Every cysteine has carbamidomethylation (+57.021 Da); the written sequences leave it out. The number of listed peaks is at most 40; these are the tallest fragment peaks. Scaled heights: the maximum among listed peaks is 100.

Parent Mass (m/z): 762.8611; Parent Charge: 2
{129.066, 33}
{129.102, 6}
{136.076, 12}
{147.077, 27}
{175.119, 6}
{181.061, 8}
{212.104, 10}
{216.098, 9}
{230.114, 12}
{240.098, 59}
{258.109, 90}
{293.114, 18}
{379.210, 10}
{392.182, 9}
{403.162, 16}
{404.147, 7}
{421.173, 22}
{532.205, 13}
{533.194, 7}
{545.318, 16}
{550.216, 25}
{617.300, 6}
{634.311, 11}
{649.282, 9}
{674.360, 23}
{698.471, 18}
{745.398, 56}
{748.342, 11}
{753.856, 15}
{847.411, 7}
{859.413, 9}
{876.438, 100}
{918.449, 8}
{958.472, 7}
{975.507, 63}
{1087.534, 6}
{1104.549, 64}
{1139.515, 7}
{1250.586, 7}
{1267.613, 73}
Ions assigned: 258.109 b2; 1267.613 y10; 1104.549 y9; 975.507 y8; 240.098 b2-H2O; 550.216 b4; 421.173 b3; 293.114 int. YE; 403.162 b3-H2O; 753.856 prec-H2O++; 532.205 b4-H2O; 230.114 a2; 136.076 imm Y; 634.311 y10++; 533.194 b4-NH3; 958.472 y8-NH3; 404.147 b3-NH3; 1250.586 y10-NH3; 1087.534 y9-NH3; 175.119 y1
Shortlist:
1. EQYEAMAEKNRR, 90%
Mass error: -4.9 ppm
Share of listed intensity explained: 58%
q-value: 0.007
Source protein: Keratin, type I cytoskeletal 15 (KRT15, P19012)
Protein positions: 280-291
Order not shown by the fragments: E1-Q2, A5-R11

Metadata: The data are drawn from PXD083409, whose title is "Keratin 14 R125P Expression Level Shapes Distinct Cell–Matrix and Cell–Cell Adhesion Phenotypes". The biological source of the sample is Homo sapiens. Conditions of this sample: material: integrin adhesion complexes from keratinocytes; time: 72 h culture; extract: DTBP-crosslinked integrin adhesion complex isolation, in-gel trypsin digestion. Peptides were generated by digestion with trypsin. Mass spectrometer used: Q Exactive HF.